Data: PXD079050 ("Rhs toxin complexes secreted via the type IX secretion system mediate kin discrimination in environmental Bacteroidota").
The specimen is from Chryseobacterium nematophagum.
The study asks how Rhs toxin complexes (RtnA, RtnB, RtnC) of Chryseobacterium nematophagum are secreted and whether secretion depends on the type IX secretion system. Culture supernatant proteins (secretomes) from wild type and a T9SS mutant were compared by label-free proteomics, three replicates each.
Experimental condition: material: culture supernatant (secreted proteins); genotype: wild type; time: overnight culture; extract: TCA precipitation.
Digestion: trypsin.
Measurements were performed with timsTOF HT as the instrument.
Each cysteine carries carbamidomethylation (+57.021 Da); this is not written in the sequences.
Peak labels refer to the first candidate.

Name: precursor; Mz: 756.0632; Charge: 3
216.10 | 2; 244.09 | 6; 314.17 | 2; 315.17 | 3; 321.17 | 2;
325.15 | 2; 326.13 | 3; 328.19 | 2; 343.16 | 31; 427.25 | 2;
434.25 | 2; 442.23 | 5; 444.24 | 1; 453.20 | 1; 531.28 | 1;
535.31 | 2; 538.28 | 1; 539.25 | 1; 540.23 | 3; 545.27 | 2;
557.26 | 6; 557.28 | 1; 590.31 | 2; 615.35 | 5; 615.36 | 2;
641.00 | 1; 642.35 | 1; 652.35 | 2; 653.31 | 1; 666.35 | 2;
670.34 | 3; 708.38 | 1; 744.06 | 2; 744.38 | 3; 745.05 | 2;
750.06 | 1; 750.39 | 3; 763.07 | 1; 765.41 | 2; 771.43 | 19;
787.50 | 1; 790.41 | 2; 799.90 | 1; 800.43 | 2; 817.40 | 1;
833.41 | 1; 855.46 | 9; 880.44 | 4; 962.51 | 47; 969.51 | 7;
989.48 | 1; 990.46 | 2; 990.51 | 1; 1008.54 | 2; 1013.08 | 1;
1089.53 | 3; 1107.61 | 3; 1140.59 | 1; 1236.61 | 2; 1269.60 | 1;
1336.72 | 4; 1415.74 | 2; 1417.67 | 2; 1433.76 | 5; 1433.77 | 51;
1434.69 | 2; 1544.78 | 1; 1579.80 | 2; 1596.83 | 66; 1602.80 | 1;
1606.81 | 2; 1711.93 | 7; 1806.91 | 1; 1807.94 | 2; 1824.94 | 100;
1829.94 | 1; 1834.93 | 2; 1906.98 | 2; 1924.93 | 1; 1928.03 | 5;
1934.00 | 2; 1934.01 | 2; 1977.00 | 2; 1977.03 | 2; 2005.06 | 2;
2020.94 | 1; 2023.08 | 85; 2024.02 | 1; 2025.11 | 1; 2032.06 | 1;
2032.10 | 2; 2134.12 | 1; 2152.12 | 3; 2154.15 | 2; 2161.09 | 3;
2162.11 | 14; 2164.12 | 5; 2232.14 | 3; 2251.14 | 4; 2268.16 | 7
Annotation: y3 +SSK (321.17), y5 +TI (535.31), y6 +M (666.35), y7 +V (765.41), y8 +D (880.44), y9 +K (1008.54), y10 +V (1107.61), y12 +TQ (1336.72), y13 +P (1433.77), y14 +Y (1596.83), y15^2+ +I (855.46), y16 +D (1824.94), y17^2+ +V (962.51), y18 +V (2023.08), y19 +E (2152.12), b2 +NE (244.09), b3 +V (343.16), b4 +V (442.23), b5 +D (557.26), b6 +I (670.34), b7 +Y (833.41), y13-18^2+ (708.38), y14-17 (1579.80), y17-17 (1906.98), y18-18 (2005.06), y19-18 (2134.12), b3-18 (325.15), b3-17 (326.13), b5-18 (539.25), b5-17 (540.23), b6-17 (653.31), a2 (216.10), a3 (315.17), a6 (642.35), prec-18^3+ (750.06), prec-17^3+ (750.39), internal-VVD (314.17), internal-EVV (328.19), internal-VVDI (427.25)
Candidate: NEVVDIYPTQVKDVMTISSK [0.99]
Monoisotopic mass: 2265.1562 Da; Intensity explained: 75%; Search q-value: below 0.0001; Stretches of unproven order: T9-Q10, T16-I17, S18-K20